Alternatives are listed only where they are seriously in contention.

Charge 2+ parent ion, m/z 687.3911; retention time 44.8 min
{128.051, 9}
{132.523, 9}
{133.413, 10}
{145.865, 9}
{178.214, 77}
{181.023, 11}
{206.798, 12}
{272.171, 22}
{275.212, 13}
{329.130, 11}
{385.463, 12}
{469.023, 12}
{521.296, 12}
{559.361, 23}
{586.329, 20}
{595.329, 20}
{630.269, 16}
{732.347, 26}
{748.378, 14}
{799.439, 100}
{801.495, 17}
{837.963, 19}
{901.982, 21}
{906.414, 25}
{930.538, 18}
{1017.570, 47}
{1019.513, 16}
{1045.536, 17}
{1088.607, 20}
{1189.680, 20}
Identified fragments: y5 at 559.361; y6 +K(gg) at 801.495; y7 +E at 930.538; y8 +S at 1017.570; y9 +A at 1088.607; y10(2+) +T at 595.329; y10-H2O(2+) at 586.329
Proposed peptide: IATASEK(gg)GTLIR - very strong, 99%
PTMs: a diglycine remnant of ubiquitin on K7; Matched intensity: 25%; Cleavages seen: 6 of 11; Protein match: WD repeat domain phosphoinositide-interacting protein 3 (WDR45B, Q5MNZ6); Precursor neutral mass: 1372.768 Da; Residues the ladder does not order: I1-A2, G8-R12

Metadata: Sample species: Homo sapiens. The enzyme used for digestion was trypsin. Instrument used: Orbitrap Fusion Lumos. Fragmentation used: HCD.